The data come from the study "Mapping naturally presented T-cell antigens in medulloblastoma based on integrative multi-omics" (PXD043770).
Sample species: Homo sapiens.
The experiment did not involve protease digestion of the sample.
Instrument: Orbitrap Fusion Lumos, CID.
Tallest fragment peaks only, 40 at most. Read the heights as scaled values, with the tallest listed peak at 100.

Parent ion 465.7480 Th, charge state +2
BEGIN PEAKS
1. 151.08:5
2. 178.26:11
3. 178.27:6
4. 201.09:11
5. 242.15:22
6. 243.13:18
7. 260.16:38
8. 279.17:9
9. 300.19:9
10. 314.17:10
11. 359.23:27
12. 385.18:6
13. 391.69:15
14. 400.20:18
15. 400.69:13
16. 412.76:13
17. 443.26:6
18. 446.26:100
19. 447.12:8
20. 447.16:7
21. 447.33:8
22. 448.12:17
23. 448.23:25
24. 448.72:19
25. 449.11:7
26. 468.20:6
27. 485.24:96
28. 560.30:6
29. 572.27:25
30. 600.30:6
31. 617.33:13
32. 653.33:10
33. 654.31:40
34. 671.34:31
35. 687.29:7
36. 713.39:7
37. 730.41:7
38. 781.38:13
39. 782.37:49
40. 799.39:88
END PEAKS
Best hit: AELGNSVQL
Assignment confidence: 99%
Backbone bonds with an ion: 7 of 8
Protein: Fibrocystin-L (PKHD1L1, Q86WI1)
Organism: Homo sapiens
Order taken from the database: A1-E2
Fragment matches:
BEGIN PEAKS
1. 151.08:5 "?"
2. 178.26:11 "?"
3. 178.27:6 "?"
4. 201.09:11 "b2"
5. 242.15:22 "y2-18"
6. 243.13:18 "y2-17"
7. 260.16:38 "y2"
8. 279.17:9 "?"
9. 300.19:9 "?"
10. 314.17:10 "b3"
11. 359.23:27 "y3"
12. 385.18:6 "?"
13. 391.69:15 "?"
14. 400.20:18 "?"
15. 400.69:13 "?"
16. 412.76:13 "?"
17. 443.26:6 "?"
18. 446.26:100 "y4"
19. 447.12:8 "?"
20. 447.16:7 "?"
21. 447.33:8 "?"
22. 448.12:17 "?"
23. 448.23:25 "?"
24. 448.72:19 "?"
25. 449.11:7 "?"
26. 468.20:6 "b5-17"
27. 485.24:96 "b5"
28. 560.30:6 "y5"
29. 572.27:25 "b6"
30. 600.30:6 "y6-17"
31. 617.33:13 "y6"
32. 653.33:10 "b7-18"
33. 654.31:40 "b7-17"
34. 671.34:31 "b7"
35. 687.29:7 "?"
36. 713.39:7 "y7-17"
37. 730.41:7 "y7"
38. 781.38:13 "b8-18"
39. 782.37:49 "b8-17"
40. 799.39:88 "b8"
END PEAKS